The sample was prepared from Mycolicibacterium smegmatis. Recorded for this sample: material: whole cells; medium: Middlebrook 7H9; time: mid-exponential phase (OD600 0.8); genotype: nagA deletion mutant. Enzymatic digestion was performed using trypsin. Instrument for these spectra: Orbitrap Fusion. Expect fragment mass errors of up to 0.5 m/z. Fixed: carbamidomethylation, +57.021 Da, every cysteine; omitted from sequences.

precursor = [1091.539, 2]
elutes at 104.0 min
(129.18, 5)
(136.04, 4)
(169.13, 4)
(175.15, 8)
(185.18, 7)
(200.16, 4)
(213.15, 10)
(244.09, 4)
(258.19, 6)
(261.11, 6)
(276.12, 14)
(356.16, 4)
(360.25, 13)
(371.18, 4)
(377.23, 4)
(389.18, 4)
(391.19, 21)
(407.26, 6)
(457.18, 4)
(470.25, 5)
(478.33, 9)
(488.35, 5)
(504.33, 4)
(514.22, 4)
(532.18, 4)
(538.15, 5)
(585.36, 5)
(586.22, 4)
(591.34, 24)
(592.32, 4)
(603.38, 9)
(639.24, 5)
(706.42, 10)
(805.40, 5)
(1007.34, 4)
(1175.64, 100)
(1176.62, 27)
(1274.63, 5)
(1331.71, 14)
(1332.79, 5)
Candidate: VIM[Oxidation]QDFTGVPCIVDLATMR - firm
Modifications: oxidation on M3 | Elemental formula: C94H156N24O29S3 | Explained intensity: 71% | Cleavages seen: 13 of 18 | From protein: Aconitate hydratase A (acnA, A0QX20) | Position in protein: 89-107 | Species: Mycolicibacterium smegmatis | Precursor neutral mass: 2181.063 Da | Residues whose order the peaks leave open: V1-I2, F6-T7, P10-I12, T17-M18
Fragment annotation: 175.15 -> y1; 407.26 -> y3; 478.33 -> y4; 591.34 -> y5; 706.42 -> y6; 805.40 -> y7; 1175.64 -> y10; 1274.63 -> y11; 1331.71 -> y12; 213.15 -> b2; 360.25 -> b3; 488.35 -> b4; 603.38 -> b5; 389.18 -> y3-18; 470.25 -> b4-18; 585.36 -> b5-18; 185.18 -> a2; 592.32 -> y5 isotope; 1176.62 -> y10 isotope; 1332.79 -> y12 isotope